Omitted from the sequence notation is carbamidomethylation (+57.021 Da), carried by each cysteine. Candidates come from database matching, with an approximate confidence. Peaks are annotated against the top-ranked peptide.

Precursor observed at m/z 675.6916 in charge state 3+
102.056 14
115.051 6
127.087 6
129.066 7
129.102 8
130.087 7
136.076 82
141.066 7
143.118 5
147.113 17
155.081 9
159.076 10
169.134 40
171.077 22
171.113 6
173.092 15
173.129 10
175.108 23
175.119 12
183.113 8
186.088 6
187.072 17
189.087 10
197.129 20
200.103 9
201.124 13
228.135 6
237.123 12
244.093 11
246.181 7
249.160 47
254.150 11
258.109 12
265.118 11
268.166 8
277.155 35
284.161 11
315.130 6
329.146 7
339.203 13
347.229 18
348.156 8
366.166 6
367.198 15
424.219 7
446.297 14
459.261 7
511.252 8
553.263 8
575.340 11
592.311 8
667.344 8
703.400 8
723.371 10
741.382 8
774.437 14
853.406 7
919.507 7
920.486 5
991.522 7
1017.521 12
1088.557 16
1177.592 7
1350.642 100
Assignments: 147.113 y1, 246.181 y2, 347.229 y3, 446.297 y4, 575.340 y5, 703.400 y6, 774.437 y7, 1017.521 y10, 1088.557 y11, 277.155 b2, 741.382 b6, 129.102 y1-H2O, 130.087 y1-NH3, 459.261 b4-H2O, 723.371 b6-H2O, 249.160 a2, 186.088 internal AGG, 228.135 internal VAG, 244.093 internal GGE, 258.109 internal GEA, 268.166 internal PVA, 315.130 internal AGGE, 329.146 internal EAQ, 348.156 internal TYT-H2O, 366.166 internal TYT, 511.252 internal PVAGGE, 102.056 imm. E, 136.076 imm. Y
Assignment: YLVTYTPVAGGEAQEVTVK [99%]
Chemical formula: C92H145N21O30
Calculated monoisotopic mass: 2024.0466 Da
Explained intensity: 46%
Bond coverage: 11 of 18
Source protein: Collagen alpha-1(XII) chain (COL12A1, A0A3Q2HPX3)
Residues: 844-862
Taxon: Equus caballus

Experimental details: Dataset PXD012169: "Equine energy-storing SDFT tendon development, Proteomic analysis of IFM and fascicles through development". Sample: Equus caballus. The sample: material: superficial digital flexor tendon fascicles. Digestion enzyme: trypsin. The spectra were recorded on Q Exactive.